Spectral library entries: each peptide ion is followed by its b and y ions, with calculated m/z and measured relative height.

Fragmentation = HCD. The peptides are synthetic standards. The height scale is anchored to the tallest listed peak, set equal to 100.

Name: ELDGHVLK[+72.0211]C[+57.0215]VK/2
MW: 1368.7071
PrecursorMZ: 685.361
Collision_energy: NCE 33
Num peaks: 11
147.113 75 y1
243.134 14 b2
246.181 43 y2
482.759 5 b8^2+
506.784 42 y8^2+
552.241 54 b5
651.310 48 b6
764.394 29 b7
964.510 36 b8
1012.561 39 y8
1127.588 100 y9

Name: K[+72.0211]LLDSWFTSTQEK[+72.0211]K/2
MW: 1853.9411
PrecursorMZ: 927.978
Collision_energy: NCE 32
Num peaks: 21
147.113 57 y1
314.207 100 b2
347.229 39 y2
427.292 41 b3
476.271 17 y3
532.277 1 b8^2+
542.318 18 b4
626.316 5 b10^2+
629.350 7 b5
705.378 12 y5
792.410 19 y6
815.430 16 b6
893.457 79 y7
962.498 15 b7
1040.526 44 y8
1063.546 3 b8
1226.605 21 y9
1313.637 17 y10
1428.664 26 y11
1508.727 2 b12
1541.748 33 y12

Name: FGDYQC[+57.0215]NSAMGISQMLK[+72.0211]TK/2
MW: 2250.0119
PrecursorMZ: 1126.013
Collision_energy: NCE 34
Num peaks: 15
147.113 23 y1
248.160 29 y2
320.124 100 b3
448.277 83 y3
483.187 19 b4
561.361 52 y4
611.246 15 b5
692.401 41 y5
907.492 87 y7
1020.576 15 y8
1077.597 79 y9
1208.638 56 y10
1279.675 39 y11
1366.707 28 y12
1480.750 22 y13

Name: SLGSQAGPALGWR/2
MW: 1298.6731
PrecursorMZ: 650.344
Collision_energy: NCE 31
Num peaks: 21
175.119 24 y1
201.123 41 b2
258.145 14 b3
345.177 13 b4
361.198 3 y2
378.711 1 y7^2+
418.220 33 y3
473.235 6 b5
478.259 2 y9^2+
531.304 9 y4
544.273 4 b6
550.286 2 y11^2+
602.341 4 y5
606.828 1 y12^2+
699.394 34 y6
756.415 100 y7
827.452 77 y8
939.489 1 b11
955.511 22 y9
1042.543 7 y10
1099.564 35 y11